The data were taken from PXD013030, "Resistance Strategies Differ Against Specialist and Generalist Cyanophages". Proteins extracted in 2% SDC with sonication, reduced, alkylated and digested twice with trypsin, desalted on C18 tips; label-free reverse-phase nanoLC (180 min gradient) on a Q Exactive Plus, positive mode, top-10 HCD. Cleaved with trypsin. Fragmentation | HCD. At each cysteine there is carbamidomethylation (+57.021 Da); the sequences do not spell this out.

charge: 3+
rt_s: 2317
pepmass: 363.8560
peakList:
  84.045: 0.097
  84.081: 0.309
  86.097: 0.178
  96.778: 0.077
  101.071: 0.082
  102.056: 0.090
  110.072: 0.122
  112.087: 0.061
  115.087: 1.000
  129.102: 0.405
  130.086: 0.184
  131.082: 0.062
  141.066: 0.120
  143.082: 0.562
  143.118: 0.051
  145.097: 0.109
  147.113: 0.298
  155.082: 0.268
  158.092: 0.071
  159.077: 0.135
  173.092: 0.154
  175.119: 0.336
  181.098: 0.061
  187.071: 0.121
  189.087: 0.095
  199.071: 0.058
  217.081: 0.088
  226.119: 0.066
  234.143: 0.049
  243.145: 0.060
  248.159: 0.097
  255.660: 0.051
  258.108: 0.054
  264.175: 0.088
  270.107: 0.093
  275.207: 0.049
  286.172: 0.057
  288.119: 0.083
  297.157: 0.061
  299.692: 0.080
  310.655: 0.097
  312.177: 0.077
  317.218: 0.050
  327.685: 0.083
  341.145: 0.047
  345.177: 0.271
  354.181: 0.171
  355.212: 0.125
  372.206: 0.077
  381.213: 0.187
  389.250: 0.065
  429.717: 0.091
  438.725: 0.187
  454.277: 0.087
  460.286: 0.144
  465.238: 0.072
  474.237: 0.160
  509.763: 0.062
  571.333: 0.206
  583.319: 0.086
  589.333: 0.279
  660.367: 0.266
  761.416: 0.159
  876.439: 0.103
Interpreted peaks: 84.045: Imm-E-H2O, 84.081: Imm-K-NH3, 102.056: Imm-E, 115.087: a2, 129.102: y1-H2O, 130.086: y1-NH3, 143.082: b2, 145.097: int. TA-CO, 147.113: y1, 155.082: int. TA-H2O, 159.077: int. AD-CO, 173.092: int. TA, 187.071: int. AD, 189.087: int. DT-CO, 199.071: int. DT-H2O, 217.081: int. DT, 243.145: int. NK, 258.108: int. AAD, 270.107: int. ADT-H2O, 275.207: y2, 288.119: int. ADT, 372.206: y7-H2O^2+, 381.213: y7^2+, 389.250: y3, 429.717: y8-H2O^2+, 438.725: y8^2+, 460.286: y4, 465.238: y9-H2O^2+, 474.237: y9^2+, 509.763: y10^2+, 589.333: y5, 660.367: y6, 761.416: y7, 876.439: y8
Call: AAADTAEANKK, 0.99
Mods: none; Theoretical neutral mass: 1088.5462 Da; Cleavages seen: 10 of 10; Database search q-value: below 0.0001; Observed mass: 1088.546 Da; Residues the ladder does not order: none